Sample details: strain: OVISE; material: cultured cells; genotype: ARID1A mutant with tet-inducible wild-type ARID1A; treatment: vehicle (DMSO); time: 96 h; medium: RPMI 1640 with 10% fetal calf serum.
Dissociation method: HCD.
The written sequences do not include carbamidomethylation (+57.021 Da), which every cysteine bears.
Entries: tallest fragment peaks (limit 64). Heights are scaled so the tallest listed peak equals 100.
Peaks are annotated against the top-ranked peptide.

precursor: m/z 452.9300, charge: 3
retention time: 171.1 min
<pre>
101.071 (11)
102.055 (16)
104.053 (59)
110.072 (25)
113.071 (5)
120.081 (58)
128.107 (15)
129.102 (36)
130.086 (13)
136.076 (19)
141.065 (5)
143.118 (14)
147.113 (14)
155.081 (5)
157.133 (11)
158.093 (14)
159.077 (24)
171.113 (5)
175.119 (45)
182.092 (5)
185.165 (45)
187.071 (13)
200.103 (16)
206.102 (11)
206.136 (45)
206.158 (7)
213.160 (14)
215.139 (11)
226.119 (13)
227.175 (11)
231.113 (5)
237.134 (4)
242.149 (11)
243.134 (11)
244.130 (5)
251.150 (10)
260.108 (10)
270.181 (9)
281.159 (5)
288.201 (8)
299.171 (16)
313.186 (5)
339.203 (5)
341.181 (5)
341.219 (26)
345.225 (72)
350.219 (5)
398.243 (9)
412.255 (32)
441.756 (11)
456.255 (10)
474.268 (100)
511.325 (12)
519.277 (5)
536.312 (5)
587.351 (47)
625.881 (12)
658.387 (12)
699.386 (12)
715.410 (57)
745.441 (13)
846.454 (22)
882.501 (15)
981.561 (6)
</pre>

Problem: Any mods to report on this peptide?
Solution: No.

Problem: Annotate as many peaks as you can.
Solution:
175.12 y1+
288.20 y2+
345.23 y3+
474.27 y4+
587.35 y5+
658.39 y6+
715.41 y7+
846.45 y8+
213.16 b2+
341.22 b3+
412.26 b4+
511.33 b5+
699.39 b7+
158.09 y1-NH3+
456.26 y4-H2O+
185.17 a2+
143.12 int AV-CO
159.08 int EG-CO
171.11 int AV
187.07 int EG
200.10 int QA
215.14 int LE-CO
242.15 int IQ
243.13 int LE
260.11 int MGA
299.17 int QAV
313.19 int IQA
101.07 Imm-Q
102.06 Imm-E
104.05 Imm-M

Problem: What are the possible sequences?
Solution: VIQAVMGALEGLR 0.99